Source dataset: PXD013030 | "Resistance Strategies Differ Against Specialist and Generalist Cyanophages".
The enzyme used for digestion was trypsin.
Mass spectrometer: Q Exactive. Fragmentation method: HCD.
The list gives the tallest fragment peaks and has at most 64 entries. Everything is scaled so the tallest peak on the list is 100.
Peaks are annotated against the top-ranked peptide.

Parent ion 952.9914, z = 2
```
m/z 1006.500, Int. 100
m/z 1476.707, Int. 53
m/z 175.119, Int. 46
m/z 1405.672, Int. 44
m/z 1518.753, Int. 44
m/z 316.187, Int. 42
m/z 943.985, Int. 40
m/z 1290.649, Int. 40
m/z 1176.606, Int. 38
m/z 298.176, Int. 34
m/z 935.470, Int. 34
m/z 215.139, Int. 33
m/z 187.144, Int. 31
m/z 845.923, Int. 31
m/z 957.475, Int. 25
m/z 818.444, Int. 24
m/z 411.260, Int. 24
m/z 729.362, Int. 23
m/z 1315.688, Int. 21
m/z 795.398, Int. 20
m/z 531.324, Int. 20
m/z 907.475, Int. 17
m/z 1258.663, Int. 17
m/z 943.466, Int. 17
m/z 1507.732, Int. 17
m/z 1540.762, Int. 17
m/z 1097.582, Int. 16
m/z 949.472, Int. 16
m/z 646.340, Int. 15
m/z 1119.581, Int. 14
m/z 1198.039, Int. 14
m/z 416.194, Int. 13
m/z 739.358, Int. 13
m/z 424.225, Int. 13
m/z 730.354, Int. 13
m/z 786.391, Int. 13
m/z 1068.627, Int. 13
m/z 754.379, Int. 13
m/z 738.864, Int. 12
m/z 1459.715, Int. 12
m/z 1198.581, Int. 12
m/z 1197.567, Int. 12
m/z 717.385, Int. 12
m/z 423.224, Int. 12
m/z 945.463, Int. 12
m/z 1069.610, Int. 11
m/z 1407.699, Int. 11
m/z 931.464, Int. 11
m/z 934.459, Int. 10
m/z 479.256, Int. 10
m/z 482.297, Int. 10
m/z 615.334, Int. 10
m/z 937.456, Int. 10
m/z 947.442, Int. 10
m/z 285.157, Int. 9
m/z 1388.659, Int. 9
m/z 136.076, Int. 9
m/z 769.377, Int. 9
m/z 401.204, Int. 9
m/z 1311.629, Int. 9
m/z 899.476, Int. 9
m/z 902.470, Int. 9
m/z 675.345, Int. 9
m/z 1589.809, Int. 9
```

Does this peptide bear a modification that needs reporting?
No, nothing to report.

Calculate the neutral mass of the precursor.
1903.968 Da, from (m/z − 1.00728) × 2.

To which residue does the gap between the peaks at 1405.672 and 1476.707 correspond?
The interval measures 71.035 and matches alanine (A), residue mass 71.037.

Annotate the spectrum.
1006.500 -> y9 | 1476.707 -> y14 | 175.119 -> y1 | 1405.672 -> y13 | 316.187 -> b3 | 943.985 -> precursor-H2O 2+ | 1290.649 -> y12 | 1176.606 -> y11 | 298.176 -> b3-H2O | 215.139 -> b2 | 187.144 -> a2 | 845.923 -> y16 2+ | 818.444 -> y7 | 411.260 -> b4-H2O | 795.398 -> y15 2+ | 531.324 -> y4 | 949.472 -> y8 | 646.340 -> y5 | 1119.581 -> y10 | 730.354 -> y14-NH3 2+ | 786.391 -> b8 | 738.864 -> y14 2+ | 717.385 -> y6 | 931.464 -> y8-H2O | 482.297 -> b5-H2O | 615.334 -> b6 | 285.157 -> int NGI | 1388.659 -> y13-NH3 | 769.377 -> b8-NH3 | 401.204 -> int TIAD | 899.476 -> b9 | 902.470 -> y17 2+ | 1589.809 -> y15

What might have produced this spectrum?
1. TLTIADNGIGMTADEVKR - 0.99

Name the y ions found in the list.
y1, y4, y5, y6, y7, y8, y9, y10, y11, y12, y13, y14, y15, y16 and y17.